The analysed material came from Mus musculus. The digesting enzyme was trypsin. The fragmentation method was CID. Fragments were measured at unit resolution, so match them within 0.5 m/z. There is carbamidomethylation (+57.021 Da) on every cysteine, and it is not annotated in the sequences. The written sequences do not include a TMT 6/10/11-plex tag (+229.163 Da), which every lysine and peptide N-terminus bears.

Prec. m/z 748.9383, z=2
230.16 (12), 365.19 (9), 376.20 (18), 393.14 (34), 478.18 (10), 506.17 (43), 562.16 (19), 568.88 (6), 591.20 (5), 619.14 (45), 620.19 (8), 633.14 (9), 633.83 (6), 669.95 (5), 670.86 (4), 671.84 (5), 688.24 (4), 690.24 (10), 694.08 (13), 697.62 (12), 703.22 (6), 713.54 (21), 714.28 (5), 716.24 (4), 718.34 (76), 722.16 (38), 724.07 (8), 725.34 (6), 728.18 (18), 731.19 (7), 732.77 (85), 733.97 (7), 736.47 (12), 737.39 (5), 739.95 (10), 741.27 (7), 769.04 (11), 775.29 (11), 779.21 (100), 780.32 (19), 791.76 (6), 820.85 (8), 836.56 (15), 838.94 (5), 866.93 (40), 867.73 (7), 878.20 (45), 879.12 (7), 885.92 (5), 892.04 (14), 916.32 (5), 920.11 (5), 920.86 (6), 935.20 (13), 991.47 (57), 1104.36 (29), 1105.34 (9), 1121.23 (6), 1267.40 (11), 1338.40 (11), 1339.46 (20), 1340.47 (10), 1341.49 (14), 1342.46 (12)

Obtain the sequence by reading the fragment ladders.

In neutral form, the 2+ precursor at m/z 748.9383 has a mass of 1495.862 Da.

We read the y series from the C-terminus, starting from water plus a proton (19.018):
y1 376.20: +357.18 = K(+229.16)
y2 562.16: +185.96 = W
y3 722.16: +160.00 = C(+57.02)
y4 779.21: +57.05 = G
y5 878.20: +98.99 = V
y6 991.47: +113.27 = L/I
y7 1104.36: +112.89 = L/I
Subtract the last y ion from the whole peptide (MH+): 392.51 = Y with the terminal +229.16

Series: b; read from: N-terminus; start: a proton (1.007):
b1 393.14: +392.13 = Y with the terminal +229.16
b2 506.17: +113.03 = L/I
b3 619.14: +112.97 = L/I
b4 718.34: +99.20 = V
b5 775.29: +56.95 = G
b6 935.20: +159.91 = C(+57.02)
b7 1121.23: +186.03 = W
MH+ minus water minus the last b ion: 357.63 = K(+229.16)

YILVGCWK is the matched peptide, and its calculated mass is 1495.863 Da. Caveat: nothing in these steps tells L from I.

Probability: 99%
Peaks accounted for: y1 = 376.20 | y2 = 562.16 | y3 = 722.16 | y4 = 779.21 | y5 = 878.20 | y6 = 991.47 | y7 = 1104.36 | b1 = 393.14 | b2 = 506.17 | b3 = 619.14 | b4 = 718.34 | b5 = 775.29 | b6 = 935.20 | b7 = 1121.23 | a1 = 365.19 | a2 = 478.18 | a3 = 591.20 | a4 = 690.24 | p-H2O^2+ = 739.95 | b3 M+1 = 620.19 | y4 M+1 = 780.32 | y5 M+1 = 879.12 | y7 M+1 = 1105.34